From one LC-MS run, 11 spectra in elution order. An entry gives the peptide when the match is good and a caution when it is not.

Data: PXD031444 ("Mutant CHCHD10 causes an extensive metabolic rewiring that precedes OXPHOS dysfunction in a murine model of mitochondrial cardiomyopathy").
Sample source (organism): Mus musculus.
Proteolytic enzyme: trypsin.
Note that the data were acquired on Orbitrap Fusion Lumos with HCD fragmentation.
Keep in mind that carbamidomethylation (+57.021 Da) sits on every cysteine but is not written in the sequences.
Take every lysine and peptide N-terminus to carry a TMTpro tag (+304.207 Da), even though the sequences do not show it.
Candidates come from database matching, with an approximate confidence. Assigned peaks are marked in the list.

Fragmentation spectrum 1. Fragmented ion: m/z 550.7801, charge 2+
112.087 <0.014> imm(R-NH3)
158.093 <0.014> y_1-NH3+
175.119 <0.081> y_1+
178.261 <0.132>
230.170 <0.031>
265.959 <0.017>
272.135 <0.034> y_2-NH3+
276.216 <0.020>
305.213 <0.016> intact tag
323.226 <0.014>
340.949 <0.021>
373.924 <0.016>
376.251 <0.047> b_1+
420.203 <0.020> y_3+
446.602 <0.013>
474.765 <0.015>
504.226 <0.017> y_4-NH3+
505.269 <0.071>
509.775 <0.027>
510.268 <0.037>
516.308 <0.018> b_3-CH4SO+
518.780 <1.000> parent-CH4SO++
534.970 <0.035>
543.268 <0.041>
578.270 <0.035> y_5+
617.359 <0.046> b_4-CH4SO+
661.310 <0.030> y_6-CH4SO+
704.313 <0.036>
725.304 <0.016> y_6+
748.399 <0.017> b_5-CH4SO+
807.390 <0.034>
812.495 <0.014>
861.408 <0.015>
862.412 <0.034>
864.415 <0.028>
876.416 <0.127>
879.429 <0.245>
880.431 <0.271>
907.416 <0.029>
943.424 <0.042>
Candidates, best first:
1. AM(ox)GTMNR [good, 90%]

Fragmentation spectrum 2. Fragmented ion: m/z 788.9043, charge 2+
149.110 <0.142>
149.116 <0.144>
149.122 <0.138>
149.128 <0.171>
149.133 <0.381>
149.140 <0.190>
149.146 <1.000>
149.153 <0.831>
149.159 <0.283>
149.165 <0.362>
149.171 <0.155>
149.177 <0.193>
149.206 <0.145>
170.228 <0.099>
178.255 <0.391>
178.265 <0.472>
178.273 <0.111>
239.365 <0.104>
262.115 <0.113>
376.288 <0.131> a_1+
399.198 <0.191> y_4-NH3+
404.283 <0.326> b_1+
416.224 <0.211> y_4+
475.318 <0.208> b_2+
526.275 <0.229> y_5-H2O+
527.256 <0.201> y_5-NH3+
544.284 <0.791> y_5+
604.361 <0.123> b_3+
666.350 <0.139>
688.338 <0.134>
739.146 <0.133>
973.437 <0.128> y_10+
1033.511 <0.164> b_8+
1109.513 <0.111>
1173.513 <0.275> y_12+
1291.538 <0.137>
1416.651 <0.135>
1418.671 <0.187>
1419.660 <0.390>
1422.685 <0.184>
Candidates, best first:
1. VAEGEAGDQPGSR [good, 90%]

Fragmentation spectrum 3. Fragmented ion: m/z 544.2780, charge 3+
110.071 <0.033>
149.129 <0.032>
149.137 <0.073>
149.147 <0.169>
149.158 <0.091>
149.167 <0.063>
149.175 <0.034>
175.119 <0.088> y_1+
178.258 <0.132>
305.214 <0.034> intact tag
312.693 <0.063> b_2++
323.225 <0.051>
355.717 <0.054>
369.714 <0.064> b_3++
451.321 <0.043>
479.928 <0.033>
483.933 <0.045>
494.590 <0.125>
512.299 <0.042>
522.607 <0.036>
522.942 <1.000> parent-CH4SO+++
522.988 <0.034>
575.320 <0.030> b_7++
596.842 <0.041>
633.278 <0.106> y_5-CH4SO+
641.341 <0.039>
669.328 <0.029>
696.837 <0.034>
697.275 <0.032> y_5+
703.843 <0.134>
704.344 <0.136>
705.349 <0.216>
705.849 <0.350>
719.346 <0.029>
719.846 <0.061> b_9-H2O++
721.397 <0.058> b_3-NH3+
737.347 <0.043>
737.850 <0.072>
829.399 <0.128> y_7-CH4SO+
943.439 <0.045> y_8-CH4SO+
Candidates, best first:
1. YRNPVSQCM(ox)R [good, 90%]

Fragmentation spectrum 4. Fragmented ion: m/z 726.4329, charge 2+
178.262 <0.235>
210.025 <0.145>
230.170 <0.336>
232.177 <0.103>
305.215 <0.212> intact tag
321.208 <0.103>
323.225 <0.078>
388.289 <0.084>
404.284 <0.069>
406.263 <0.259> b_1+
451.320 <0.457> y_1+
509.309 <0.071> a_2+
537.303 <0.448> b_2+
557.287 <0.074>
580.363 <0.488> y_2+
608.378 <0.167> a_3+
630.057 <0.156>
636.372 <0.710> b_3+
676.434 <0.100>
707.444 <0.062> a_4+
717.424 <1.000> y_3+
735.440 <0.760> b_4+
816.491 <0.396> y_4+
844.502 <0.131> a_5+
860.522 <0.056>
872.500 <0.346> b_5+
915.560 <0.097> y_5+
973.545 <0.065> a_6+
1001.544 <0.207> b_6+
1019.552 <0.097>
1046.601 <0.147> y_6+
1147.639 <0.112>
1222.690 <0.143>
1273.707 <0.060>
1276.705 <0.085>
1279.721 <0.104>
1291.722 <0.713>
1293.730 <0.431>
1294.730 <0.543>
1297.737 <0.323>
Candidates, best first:
1. TMVVHEK [firm, 99%]

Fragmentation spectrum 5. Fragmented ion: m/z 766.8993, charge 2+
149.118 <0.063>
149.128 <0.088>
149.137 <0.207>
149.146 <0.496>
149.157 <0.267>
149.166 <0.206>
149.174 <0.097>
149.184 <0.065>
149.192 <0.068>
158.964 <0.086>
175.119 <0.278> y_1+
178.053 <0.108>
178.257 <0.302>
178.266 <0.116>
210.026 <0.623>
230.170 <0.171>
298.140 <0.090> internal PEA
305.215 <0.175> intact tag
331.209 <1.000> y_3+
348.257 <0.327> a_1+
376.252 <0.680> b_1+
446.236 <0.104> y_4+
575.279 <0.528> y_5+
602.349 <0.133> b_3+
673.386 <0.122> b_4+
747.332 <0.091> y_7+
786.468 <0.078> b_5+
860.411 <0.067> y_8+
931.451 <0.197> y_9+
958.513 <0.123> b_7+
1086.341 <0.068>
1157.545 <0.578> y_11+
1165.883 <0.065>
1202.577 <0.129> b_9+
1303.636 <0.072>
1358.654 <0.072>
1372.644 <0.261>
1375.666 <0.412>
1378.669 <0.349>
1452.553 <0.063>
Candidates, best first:
1. APEALGDEDGVR [firm, 99%]

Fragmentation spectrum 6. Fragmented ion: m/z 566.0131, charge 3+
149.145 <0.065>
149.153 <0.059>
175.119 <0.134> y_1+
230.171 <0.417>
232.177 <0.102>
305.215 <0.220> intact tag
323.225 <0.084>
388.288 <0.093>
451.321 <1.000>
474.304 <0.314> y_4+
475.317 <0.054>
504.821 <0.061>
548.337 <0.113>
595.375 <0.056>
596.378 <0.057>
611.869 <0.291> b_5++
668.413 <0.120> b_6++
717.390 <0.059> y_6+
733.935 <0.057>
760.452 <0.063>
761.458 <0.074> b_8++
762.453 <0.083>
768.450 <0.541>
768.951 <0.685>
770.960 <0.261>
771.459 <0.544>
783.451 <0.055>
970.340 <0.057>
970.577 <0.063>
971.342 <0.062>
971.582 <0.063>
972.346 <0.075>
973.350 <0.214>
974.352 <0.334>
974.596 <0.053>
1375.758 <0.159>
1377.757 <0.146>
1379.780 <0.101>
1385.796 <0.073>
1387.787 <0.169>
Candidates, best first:
1. IKEQDLVSR [good, 90%]

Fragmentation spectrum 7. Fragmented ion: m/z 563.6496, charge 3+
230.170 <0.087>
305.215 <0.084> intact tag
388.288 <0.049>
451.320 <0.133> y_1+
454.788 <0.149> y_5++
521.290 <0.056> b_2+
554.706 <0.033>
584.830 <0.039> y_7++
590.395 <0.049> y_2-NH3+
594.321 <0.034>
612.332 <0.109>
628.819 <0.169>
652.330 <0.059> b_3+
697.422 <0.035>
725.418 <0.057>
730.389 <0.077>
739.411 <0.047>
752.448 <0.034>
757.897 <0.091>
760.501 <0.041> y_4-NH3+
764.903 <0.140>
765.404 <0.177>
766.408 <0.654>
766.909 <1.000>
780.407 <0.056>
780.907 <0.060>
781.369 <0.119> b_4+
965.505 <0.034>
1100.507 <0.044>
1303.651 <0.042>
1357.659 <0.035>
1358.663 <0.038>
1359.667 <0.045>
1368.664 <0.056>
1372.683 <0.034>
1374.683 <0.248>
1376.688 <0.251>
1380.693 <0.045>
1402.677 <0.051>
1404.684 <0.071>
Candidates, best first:
1. SEMEMGLRK [good, 90%]
Probably mixed in: GYSIPECQK, 3+, precursor 563.98. Ions: b_3+ 612.332, b_4+ 725.418, y_3+ 739.411, y_5+ 965.505

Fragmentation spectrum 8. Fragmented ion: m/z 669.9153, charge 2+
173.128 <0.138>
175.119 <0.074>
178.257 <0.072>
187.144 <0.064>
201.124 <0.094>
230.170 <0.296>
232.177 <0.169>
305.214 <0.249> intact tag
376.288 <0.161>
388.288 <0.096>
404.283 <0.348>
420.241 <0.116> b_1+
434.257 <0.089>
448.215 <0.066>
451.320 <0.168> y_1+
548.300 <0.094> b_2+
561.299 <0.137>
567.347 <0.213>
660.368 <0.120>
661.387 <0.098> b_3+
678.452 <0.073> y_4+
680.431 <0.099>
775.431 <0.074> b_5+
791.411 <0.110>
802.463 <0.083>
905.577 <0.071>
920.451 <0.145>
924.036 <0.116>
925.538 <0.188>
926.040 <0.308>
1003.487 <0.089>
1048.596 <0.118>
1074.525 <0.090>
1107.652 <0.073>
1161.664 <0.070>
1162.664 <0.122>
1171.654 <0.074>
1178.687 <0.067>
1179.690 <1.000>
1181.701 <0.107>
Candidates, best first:
1. DQLGGLK [good, 90%]

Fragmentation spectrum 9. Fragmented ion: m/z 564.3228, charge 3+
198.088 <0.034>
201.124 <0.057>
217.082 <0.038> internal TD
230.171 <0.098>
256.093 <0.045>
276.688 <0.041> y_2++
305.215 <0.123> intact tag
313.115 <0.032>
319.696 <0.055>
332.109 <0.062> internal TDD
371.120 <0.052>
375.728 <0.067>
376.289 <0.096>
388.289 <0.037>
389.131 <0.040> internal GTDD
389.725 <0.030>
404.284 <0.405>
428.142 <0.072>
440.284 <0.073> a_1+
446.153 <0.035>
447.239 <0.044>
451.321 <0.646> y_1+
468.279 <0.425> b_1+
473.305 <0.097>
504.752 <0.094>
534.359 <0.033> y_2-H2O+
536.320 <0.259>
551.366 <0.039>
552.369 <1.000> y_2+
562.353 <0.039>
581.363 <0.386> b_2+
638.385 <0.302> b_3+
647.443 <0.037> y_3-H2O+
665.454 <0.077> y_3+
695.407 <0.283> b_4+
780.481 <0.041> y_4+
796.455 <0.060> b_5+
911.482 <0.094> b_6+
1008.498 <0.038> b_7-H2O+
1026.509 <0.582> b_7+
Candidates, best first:
1. YLGGTDDLTK [firm, 99%]

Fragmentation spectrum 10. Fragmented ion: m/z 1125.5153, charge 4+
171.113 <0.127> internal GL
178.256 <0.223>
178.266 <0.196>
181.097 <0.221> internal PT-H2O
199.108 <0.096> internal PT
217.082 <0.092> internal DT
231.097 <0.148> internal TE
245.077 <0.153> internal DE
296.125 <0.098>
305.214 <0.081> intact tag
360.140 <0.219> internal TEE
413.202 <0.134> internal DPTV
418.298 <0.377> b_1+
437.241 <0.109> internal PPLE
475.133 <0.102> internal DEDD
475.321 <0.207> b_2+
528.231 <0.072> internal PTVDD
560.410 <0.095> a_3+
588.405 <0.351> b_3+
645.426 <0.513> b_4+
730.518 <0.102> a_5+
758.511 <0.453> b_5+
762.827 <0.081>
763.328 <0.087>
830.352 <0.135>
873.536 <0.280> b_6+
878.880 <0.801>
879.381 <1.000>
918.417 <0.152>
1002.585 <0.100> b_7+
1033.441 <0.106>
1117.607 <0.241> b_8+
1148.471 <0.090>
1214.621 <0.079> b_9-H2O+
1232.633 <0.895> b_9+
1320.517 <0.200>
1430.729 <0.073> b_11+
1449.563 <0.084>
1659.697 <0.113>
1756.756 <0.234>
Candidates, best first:
1. LGLGIDEDDPTVDDTSAAVTEEM(ox)PPLEGDDDTSRMEEVD [tentative, 45%]
2. LGLGIDEDDPTVDDTSAAVTEEMPPLEGDDDTSRM(ox)EEVD [tentative, 40%]

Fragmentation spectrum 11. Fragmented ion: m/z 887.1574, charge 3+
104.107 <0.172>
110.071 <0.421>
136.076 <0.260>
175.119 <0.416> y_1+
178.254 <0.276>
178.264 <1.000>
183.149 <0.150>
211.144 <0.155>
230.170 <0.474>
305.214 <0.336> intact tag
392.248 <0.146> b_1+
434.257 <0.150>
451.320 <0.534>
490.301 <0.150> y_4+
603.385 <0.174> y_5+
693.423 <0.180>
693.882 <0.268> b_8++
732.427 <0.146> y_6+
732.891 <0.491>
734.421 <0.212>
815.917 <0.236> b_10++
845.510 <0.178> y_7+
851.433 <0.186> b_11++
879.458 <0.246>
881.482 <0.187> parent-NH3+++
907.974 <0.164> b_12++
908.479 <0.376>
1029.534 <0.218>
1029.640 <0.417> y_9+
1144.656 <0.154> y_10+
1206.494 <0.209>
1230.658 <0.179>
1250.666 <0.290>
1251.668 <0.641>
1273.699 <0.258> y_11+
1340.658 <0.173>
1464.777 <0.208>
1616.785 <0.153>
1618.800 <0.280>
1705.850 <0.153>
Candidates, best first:
1. SMKGTGTDEDALIEILTTR [firm, 99%]